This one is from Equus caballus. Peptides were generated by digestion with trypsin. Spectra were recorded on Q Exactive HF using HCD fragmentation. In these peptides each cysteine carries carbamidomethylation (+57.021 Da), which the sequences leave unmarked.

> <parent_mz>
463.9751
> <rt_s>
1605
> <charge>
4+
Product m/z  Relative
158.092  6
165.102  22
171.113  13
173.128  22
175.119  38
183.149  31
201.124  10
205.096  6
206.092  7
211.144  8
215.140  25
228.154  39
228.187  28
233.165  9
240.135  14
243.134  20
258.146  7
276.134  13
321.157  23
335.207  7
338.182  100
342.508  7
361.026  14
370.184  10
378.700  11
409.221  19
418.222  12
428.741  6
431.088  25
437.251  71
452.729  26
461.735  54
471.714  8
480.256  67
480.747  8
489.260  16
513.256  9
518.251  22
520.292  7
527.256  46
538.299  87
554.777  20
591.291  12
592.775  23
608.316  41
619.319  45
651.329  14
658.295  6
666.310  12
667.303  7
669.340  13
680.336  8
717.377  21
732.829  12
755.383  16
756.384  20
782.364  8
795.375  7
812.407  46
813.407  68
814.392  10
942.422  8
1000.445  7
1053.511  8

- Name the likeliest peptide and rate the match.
  LEKPTEHSMMMTVYR
Assignment confidence: 99%

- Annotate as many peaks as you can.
  158.092: y1-NH3
173.128: internal TV-CO
175.119: y1
201.124: internal TV
215.140: a2
240.135: internal EK-H2O
243.134: b2
258.146: internal EK
321.157: y2-NH3
338.182: y2
418.222: b7++
437.251: y3
452.729: b8-H2O++
461.735: b8++
518.251: b9-H2O++
520.292: y4-H2O
527.256: b9++
538.299: y4
592.775: b10++
651.329: y5-H2O
658.295: b11++
669.340: y5
732.829: y12-H2O++
782.364: y6-H2O
1000.445: y8-H2O
1053.511: b9
Probable second peptide in the scan: LGFQAAYR [z=2] - b2 171.113, y3 409.221, y4 480.256, y5 608.316, y6 755.383, y7 812.407